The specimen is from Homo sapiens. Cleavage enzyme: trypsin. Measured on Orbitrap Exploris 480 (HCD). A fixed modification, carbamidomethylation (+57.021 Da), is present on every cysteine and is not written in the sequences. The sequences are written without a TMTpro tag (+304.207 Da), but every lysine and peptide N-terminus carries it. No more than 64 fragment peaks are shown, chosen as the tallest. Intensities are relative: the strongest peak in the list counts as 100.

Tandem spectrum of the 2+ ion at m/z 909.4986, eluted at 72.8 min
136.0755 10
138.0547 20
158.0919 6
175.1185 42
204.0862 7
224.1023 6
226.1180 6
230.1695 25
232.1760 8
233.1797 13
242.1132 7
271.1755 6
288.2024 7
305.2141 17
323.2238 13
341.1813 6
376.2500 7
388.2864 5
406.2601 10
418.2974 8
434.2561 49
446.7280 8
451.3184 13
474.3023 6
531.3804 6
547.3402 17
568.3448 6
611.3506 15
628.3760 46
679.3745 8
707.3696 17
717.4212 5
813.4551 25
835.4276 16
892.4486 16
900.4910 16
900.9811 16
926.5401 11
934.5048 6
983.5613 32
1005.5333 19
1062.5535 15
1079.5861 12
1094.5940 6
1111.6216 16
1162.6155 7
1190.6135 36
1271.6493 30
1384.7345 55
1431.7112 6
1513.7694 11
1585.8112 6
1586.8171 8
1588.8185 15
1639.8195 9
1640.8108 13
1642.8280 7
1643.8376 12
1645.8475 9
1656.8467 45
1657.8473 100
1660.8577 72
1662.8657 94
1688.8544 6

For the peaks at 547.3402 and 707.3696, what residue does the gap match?
The gap amounts to 160.0294; the matching residue is cysteine (C) with carbamidomethylation at residue mass 160.0306.

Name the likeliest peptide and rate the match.
- ELCQGLGQPGSVLR	high, 99%

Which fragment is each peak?
| m/z | ion |
|---|---|
| 175.1185 | y1 |
| 288.2024 | y2 |
| 474.3023 | y4 |
| 628.3760 | y6 |
| 813.4551 | y8 |
| 926.5401 | y9 |
| 983.5613 | y10 |
| 1111.6216 | y11 |
| 1271.6493 | y12 |
| 1384.7345 | y13 |
| 434.2561 | b1 |
| 547.3402 | b2 |
| 707.3696 | b3 |
| 835.4276 | b4 |
| 892.4486 | b5 |
| 1005.5333 | b6 |
| 1062.5535 | b7 |
| 1190.6135 | b8 |
| 1431.7112 | b11 |
| 158.0919 | y1-NH3 |
| 271.1755 | y2-NH3 |
| 611.3506 | y6-NH3 |
| 1094.5940 | y11-NH3 |
| 1513.7694 | b12-NH3 |
| 406.2601 | a1 |
| 679.3745 | a3 |
| 1162.6155 | a8 |
| 900.4910 | prec-H2O++ |
| 900.9811 | prec-NH3++ |
| 224.1023 | internal PGS-H2O |
| 226.1180 | internal QP |
| 242.1132 | internal PGS |
| 341.1813 | internal PGSV |
| 305.2141 | tag ion |

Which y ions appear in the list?
y1, y2, y4, y6, y8, y9, y10, y11, y12 and y13.